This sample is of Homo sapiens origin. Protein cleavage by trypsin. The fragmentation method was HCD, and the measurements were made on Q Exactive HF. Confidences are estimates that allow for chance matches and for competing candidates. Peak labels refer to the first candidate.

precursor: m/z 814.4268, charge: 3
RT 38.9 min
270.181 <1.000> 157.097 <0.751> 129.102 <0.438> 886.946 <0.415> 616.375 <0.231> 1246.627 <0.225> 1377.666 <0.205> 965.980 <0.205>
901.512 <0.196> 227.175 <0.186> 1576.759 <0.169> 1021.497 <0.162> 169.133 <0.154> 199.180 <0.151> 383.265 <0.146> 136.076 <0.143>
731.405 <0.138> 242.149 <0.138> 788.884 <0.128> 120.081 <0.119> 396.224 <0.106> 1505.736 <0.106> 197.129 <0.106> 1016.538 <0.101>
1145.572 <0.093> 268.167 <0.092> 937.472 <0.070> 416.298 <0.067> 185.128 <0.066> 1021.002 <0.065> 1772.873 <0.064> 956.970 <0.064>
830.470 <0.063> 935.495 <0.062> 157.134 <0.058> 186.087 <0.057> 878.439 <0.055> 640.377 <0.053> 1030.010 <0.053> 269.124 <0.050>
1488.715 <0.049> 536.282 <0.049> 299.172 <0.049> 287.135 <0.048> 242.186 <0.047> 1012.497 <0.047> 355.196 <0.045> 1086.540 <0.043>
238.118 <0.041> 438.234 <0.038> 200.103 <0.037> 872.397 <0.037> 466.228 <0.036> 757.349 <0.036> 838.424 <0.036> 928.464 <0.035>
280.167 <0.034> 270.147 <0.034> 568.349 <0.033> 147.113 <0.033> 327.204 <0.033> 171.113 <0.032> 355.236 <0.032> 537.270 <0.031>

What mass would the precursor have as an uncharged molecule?
Taking the proton mass 1.00728 off the m/z and then multiplying by 3 gives 2440.259 Da.

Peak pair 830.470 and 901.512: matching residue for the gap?
Here the gap is 71.042, a match for alanine (A) with its residue mass of 71.037.

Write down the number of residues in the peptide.
It contains 22 residues.

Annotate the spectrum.
270.18 b2
157.10 b1
129.10 a1
886.95 y16++
616.38 y5
1246.63 y11
1377.67 y12
965.98 y18++
901.51 y8
227.18 internal-LL
1576.76 y14
1021.50 y19-NH3++
169.13 internal-PV-CO
199.18 internal-LL-CO
383.27 b3
731.41 y6
242.15 internal-LQ
788.88 y14++
396.22 internal-PVAQ
1505.74 y13
197.13 internal-PV
1016.54 y9
1145.57 y10
268.17 internal-PVA
937.47 y17++
416.30 y3
1021.00 y19-H2O++
1772.87 y16
956.97 y18-H2O++
830.47 y7
186.09 internal-QG
878.44 y16-NH3++
1030.01 y19++
269.12 internal-QGT-H2O
1488.72 y13-NH3
299.17 internal-LQG
287.14 internal-QGT
242.19 a2
355.20 internal-GTPV
1086.54 y20++
200.10 internal-AQ
838.42 y15++
928.46 y17-H2O++
568.35 b5
147.11 y1
171.11 internal-VA
355.24 internal-LLQ

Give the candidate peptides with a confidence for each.
* [+43.0058]-ILLQGTPVAQMTEDAVDAERLK, probability 0.90

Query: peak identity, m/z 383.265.
The ion b3 accounts for m/z 383.265: the first 3 residues (ILL), charge 1+.

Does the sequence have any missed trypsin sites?
1 skipped, after R20.

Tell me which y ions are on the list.
y1, y3, y5, y6, y7, y8, y9, y10, y11, y12, y13, y14, y15, y16, y17, y18, y19 and y20.